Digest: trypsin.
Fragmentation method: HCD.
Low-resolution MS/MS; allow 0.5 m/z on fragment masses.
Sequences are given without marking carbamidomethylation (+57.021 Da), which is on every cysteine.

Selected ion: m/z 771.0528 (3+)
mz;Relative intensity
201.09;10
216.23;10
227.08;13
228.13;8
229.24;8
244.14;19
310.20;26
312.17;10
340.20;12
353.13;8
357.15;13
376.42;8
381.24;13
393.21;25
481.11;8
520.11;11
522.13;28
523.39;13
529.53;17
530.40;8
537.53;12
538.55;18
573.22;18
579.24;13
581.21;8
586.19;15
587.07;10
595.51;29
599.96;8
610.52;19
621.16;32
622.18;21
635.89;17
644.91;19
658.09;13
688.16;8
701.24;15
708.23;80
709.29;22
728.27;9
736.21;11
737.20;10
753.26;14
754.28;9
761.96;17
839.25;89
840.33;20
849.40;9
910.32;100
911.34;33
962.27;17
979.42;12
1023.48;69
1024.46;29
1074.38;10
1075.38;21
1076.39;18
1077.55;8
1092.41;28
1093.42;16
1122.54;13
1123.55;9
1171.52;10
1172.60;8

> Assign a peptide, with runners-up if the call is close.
{"QDLSEKYDIPVLAMSVESMR": "99%"}

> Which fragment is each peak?
- 244.14: b2
- 357.15: b3
- 393.21: y3
- 522.13: y4
- 573.22: b5
- 586.19: b10-18^2
- 595.51: b10^2
- 610.52: y11^2
- 621.16: y5
- 635.89: b11-18^2
- 644.91: b11^2
- 701.24: b6 or b12^2
- 708.23: y6
- 709.29: y6+i
- 839.25: y7
- 840.33: y7+i
- 910.32: y8
- 911.34: y8+i
- 979.42: b8
- 1023.48: y9
- 1024.46: y9+i
- 1074.38: b9-18
- 1075.38: b9-17
- 1092.41: b9
- 1093.42: b9+i
- 1122.54: y10
- 1123.55: y10+i
- 1171.52: b10-18
- 1172.60: b10-18+i

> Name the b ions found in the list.
b2, b3, b5, b8, b9, b10 and b11.